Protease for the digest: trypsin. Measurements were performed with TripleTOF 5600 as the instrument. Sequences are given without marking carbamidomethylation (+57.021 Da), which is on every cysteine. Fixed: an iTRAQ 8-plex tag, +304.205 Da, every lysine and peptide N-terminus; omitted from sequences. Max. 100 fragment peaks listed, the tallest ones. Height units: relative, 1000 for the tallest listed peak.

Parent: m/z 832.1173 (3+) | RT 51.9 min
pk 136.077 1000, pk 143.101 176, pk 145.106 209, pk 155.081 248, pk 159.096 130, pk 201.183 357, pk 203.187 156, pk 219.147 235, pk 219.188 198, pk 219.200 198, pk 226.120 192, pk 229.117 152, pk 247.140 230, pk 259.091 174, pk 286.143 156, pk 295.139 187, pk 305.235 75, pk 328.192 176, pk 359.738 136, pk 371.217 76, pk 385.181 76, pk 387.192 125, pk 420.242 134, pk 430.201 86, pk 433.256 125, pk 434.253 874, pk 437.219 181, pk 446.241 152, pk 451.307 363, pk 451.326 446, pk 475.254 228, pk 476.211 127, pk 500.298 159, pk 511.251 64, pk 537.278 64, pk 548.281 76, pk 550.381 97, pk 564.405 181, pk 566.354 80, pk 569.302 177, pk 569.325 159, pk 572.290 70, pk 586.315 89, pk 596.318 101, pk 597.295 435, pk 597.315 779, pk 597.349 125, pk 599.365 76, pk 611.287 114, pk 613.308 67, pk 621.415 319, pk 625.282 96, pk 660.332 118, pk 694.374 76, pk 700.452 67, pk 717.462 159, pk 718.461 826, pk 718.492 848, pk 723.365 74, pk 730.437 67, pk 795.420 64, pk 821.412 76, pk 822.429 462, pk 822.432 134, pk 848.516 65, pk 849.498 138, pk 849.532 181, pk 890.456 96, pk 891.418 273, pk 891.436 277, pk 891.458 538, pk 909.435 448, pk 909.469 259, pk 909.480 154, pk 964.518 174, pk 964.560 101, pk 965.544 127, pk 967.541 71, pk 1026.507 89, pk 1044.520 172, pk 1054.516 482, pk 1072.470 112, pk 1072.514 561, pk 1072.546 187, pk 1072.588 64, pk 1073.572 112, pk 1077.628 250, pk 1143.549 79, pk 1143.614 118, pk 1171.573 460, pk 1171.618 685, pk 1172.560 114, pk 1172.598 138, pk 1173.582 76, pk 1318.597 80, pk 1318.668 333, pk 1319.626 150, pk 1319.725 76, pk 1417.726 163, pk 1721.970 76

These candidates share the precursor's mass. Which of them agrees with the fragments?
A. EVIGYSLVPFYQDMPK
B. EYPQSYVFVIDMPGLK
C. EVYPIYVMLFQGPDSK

Final answer: B, EYPQSYVFVIDMPGLK. Ion matches (b and y): 2 for A, 16 for B and 2 for C.

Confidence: near certain
Peak assignments: {"imm(Y)": 136.08, "y4^2": 359.74, "b1": 434.25, "y1": 451.33, "internal-FVID": 475.25, "internal-YPQS": 476.21, "y2": 564.41, "a2": 569.33, "b2": 597.32, "y3": 621.42, "b3": 694.37, "b4": 822.43, "y5": 849.53, "b5-H2O": 891.46, "b5": 909.47, "y6": 964.56, "b6-H2O": 1054.52, "b6": 1072.51, "y7": 1077.63, "b7": 1171.57, "b8": 1318.67, "b9": 1417.73}